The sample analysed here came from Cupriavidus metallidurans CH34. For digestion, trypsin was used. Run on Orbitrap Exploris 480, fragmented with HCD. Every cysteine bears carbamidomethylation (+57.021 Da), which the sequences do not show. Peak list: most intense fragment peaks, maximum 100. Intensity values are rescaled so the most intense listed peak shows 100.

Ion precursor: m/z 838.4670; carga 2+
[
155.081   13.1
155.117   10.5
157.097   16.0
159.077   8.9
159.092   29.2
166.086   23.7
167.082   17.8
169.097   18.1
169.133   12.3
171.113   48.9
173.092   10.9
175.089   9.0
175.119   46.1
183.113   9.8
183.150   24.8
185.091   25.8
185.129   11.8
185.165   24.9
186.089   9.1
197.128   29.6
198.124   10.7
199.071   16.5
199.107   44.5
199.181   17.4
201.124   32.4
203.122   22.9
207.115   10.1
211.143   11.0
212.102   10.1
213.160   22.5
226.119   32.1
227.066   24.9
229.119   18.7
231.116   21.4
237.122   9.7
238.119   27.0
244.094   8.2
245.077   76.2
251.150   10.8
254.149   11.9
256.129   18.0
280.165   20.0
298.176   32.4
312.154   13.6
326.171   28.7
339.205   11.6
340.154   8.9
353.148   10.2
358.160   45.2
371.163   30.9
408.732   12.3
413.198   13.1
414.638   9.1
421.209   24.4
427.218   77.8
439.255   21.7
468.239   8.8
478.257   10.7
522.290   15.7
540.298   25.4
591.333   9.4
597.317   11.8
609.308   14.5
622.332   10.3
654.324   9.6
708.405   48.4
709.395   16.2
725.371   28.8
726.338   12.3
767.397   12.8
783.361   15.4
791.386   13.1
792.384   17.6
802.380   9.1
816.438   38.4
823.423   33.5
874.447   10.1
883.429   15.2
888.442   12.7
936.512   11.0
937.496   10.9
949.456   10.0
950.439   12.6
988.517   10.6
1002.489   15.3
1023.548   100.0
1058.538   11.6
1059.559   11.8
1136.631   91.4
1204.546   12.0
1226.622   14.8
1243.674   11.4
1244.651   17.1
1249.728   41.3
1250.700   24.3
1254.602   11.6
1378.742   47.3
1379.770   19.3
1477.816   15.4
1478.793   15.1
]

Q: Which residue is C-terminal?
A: It is arginine (R).

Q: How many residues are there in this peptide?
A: Residues: 15.

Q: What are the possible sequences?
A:
1) TPVEIISLDSALVYR, 0.99

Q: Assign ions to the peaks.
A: a2 171.113 | y1 175.119 | b2 199.107 | b3-H2O 280.165 | b3 298.176 | int PVE 326.171 | b4 427.218 | int PVEI 439.255 | b5-H2O 522.290 | b5 540.298 | y6 708.405 | y7 823.423 | y8 936.512 | y9 1023.548 | y10 1136.631 | y11 1249.728 | y12 1378.742 | y13 1477.816

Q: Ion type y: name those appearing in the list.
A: y1, y6, y7, y8, y9, y10, y11, y12 and y13.

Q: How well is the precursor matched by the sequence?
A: The deviation from the calculated m/z of 838.4669 is +0.1 ppm.

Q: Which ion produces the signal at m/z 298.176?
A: That's b3 at m/z 298.176, in other words the first 3 residues (TPV), charge 1+.